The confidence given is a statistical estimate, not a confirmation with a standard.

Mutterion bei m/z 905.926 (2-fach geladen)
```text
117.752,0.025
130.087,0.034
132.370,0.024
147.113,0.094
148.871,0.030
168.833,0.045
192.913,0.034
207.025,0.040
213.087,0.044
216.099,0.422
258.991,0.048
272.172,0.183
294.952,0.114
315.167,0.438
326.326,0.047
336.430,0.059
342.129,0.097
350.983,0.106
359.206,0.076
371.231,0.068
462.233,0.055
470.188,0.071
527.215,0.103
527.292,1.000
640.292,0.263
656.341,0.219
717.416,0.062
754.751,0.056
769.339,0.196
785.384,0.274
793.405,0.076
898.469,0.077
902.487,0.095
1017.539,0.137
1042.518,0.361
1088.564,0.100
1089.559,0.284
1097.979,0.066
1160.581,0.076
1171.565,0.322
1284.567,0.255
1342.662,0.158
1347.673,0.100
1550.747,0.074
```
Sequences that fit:
* DPEQGLEGSLEQ[+0.9840]PASPR, secure, 99%
Modifications: deamidation on Q12; Chemical formula: C75H119N21O31; Theoretical neutral mass: 1809.8381 Da; Intensity explained: 54%; Protein match: Protein FAM161B (FAM161B, Q96MY7); Position in protein: 613-629; Species: Homo sapiens; Measured neutral mass: 1809.837 Da; Residues whose order the peaks leave open: D1-P2, G8-S9, P13-A14, P16-R17
Peak labels:
* 213.09 = b2
* 272.17 = y2
* 342.13 = b3
* 359.21 = y3
* 470.19 = b4
* 527.22 = b5
* 527.29 = y5
* 640.29 = b6
* 656.34 = y6
* 769.34 = b7
* 785.38 = y7
* 898.47 = y8
* 1042.52 = y10
* 1171.57 = y11
* 1284.57 = b12

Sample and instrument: Sample species: Homo sapiens. Digested with trypsin. The experiment used HCD for fragmentation.